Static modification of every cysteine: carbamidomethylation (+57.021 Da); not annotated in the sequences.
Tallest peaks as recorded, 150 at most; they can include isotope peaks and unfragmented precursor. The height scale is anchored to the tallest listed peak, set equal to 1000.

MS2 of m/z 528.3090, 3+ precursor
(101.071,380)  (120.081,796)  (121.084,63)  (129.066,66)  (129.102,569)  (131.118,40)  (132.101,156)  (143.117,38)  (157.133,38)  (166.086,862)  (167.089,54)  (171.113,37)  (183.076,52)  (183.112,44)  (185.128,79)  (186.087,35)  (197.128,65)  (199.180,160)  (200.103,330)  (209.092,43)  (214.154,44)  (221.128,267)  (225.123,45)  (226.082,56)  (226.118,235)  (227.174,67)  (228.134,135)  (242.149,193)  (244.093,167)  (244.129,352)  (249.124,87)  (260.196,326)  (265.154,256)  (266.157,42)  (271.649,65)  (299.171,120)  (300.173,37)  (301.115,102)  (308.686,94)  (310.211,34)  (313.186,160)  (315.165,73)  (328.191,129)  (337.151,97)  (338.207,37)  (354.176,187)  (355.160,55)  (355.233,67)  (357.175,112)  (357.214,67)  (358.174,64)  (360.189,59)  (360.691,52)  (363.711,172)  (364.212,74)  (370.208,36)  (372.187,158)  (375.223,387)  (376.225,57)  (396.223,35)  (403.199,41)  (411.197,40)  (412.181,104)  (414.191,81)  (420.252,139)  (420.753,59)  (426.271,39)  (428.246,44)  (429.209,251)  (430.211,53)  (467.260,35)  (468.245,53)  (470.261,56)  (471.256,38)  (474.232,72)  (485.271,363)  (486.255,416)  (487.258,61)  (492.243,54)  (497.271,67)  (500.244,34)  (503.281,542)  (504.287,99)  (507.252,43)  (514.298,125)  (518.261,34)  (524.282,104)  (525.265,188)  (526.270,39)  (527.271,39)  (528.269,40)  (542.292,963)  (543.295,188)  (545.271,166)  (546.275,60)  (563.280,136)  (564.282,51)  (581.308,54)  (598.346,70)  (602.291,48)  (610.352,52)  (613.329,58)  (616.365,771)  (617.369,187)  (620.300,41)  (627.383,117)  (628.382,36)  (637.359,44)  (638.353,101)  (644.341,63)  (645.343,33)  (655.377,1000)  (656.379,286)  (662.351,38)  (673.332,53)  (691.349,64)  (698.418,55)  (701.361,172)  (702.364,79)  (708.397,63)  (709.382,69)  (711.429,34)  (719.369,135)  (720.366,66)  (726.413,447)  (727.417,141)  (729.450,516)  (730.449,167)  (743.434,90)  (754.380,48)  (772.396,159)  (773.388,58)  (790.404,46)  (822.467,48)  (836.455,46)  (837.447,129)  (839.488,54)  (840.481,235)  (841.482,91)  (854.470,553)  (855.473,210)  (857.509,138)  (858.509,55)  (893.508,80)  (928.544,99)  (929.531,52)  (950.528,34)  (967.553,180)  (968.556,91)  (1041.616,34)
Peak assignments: y1 (132.101), y2 (260.196), y3 (375.223), y4 (503.281), y5 (616.365), y5^2 (308.686), y6 (729.450), y7 (857.509), y8 (928.544), b2 (244.129), b3 (358.174), b4 (429.209), b5 (542.292), b5^2 (271.649), b6 (655.377), b6^2 (328.191), b7 (726.413), b7^2 (363.711), b8 (854.470), b9 (967.553), y3-H2O (357.214), y4-H2O (485.271), y4-NH3 (486.255), y7-NH3 (840.481), y7-H2O^2 (420.252), b2-H2O (226.118), b4-H2O (411.197), b4-NH3 (412.181), b5-H2O (524.282), b5-NH3 (525.265), b6-H2O (637.359), b6-NH3 (638.353), b7-H2O (708.397), b7-NH3 (709.382), b8-H2O (836.455), b8-NH3 (837.447), b9-NH3 (950.528), a5 (514.298), a6 (627.383), a7 (698.418), int AL-CO (157.133), int AL (185.128), int NA (186.087), int LL-CO (199.180), int AQ (200.103), int QL-CO (214.154), int LL (227.174), int QL (242.149), int QD (244.093), int NAL (299.171), int DNA (301.115), int LAQ (313.186), int QLI (355.233), int IQD (357.175), int QDK (372.187), int LLAQ (426.271), int LIQD (470.261), Q immonium (101.071), int NAL isotope (300.173), b7^2 isotope (364.212), y3 isotope (376.225), y7-H2O^2 isotope (420.753), b4 isotope (430.211), y4-NH3 isotope (487.258), y4 isotope (504.287), b5-NH3 isotope (526.270), b5 isotope (543.295), y5 isotope (617.369), a6 isotope (628.382), b6 isotope (656.379), b7 isotope (727.417), y6 isotope (730.449), y7-NH3 isotope (841.482), b8 isotope (855.473), y7 isotope (858.509), b9 isotope (968.556)
Proposed sequence: KDNALLAQLIQDKL
Reliability: 0.99
Modifications: none
Precursor mass error: -2.4 ppm
Neutral mass: 1581.905 Da

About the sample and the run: Organism(s): Homo sapiens. The sample: material: prefrontal cortex, sarkosyl-insoluble filament extract; clinical group: FTLD-TDP type C; extract: sarkosyl-insoluble, chymotrypsin digest; fraction: 1. Peptides were produced with chymotrypsin as the protease. Mass spectrometer Q Exactive Plus, fragmentation HCD.